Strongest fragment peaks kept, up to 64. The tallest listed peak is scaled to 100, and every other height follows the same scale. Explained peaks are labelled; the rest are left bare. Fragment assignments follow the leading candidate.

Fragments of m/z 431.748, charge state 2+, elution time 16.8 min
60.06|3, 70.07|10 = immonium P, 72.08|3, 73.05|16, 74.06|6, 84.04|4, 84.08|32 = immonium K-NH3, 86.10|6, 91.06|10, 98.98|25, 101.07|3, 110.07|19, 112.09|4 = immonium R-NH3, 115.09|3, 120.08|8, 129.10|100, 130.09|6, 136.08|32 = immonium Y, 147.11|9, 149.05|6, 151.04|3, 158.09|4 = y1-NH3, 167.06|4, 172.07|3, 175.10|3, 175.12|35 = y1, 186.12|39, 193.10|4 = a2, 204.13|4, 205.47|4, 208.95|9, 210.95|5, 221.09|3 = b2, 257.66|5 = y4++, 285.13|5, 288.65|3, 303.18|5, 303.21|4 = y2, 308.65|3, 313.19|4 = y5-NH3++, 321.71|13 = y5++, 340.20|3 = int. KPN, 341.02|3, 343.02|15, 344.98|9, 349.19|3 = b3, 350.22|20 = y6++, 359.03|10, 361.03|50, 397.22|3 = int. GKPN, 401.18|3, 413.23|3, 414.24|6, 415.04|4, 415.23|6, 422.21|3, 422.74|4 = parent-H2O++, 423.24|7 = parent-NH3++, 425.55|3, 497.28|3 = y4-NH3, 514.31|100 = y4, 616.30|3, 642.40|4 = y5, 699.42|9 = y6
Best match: YGKPNKR (confidence 0.95)
PTMs: none; Molecular formula: C38H63N13O10; Bonds covered: 5 of 6; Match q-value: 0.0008; Precursor neutral mass: 861.481 Da; Order not fixed by the main ion series: P4-N5

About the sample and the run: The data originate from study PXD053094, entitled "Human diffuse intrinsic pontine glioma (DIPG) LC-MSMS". The sample derives from Homo sapiens. Conditions of this sample: material: anti-Flag immunoprecipitate from whole-cell lysate; extract: Flag affinity pull-down, SDS-PAGE gel bands. Proteolysis was carried out with trypsin. Recorded with HCD fragmentation (instrument: Q Exactive HF).